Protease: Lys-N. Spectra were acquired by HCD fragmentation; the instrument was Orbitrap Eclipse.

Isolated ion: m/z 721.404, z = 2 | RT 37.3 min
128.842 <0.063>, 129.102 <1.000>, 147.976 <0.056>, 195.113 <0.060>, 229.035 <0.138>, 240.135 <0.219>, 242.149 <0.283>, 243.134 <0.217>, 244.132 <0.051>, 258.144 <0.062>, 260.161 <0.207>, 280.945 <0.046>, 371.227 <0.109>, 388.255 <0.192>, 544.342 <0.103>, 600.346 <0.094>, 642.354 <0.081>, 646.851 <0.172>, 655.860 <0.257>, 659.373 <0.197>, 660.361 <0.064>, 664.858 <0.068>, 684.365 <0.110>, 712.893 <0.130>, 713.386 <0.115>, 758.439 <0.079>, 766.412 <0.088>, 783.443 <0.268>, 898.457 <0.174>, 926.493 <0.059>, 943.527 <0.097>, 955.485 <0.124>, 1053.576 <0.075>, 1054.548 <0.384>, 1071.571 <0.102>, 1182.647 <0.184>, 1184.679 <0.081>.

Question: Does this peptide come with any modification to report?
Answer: Yes, specifically deamidation on N8.

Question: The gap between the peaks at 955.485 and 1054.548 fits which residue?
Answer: Spacing 99.063 -> valine (V), residue mass 99.068.

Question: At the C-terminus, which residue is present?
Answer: Leucine or isoleucine (L/I).

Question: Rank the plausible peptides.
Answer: KEIQNAVN[Deamidated]GVKQI, confident

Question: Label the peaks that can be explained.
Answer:
240.135 b2-H2O
242.149 y2-H2O
243.134 y2-NH3
258.144 b2
260.161 y2
371.227 b3
388.255 y3
544.342 y5
642.354 y6-NH3
646.851 b12-H2O++
655.860 b12++
659.373 y6
684.365 b6
712.893 prec-NH3++
758.439 y7
766.412 b7-NH3
783.443 b7
898.457 b8
926.493 y9-NH3
943.527 y9
955.485 b9
1054.548 b10
1071.571 y10
1182.647 b11
1184.679 y11

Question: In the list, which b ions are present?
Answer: b2, b3, b6, b7, b8, b9, b10, b11 and b12.

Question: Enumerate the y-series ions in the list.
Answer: y2, y3, y5, y6, y7, y9, y10 and y11.

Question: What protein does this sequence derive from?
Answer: Clusterin (CLU, P10909), residues 44 to 56.

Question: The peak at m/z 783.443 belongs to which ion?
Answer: m/z 783.443 is due to b7, that is, the first 7 residues (KEIQNAV), charge 1+.